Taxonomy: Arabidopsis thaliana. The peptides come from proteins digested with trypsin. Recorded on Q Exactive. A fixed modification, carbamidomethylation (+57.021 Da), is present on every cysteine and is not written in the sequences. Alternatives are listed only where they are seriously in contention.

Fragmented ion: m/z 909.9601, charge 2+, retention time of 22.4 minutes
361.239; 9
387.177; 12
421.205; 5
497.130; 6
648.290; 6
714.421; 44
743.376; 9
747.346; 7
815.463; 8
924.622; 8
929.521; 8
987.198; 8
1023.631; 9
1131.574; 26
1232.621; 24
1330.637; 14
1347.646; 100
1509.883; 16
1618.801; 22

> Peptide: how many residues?
17 residues.

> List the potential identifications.
TVTGIDTSDNTPQQTIK (confidence 99%)

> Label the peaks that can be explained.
[(714.421, "y6"), (815.463, "y7"), (929.521, "y8"), (1131.574, "y10"), (1232.621, "y11"), (1347.646, "y12"), (1618.801, "y15"), (1330.637, "b13")]

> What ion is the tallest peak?
The ion observed at m/z 1347.646 is y12. It represents the last 12 residues (DTSDNTPQQTIK), charge 1+.

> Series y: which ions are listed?
y6, y7, y8, y10, y11, y12 and y15.

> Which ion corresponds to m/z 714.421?
The annotation at m/z 714.421 is y6, which stands for the last 6 residues (PQQTIK), charge 1+.

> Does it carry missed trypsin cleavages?
None were missed.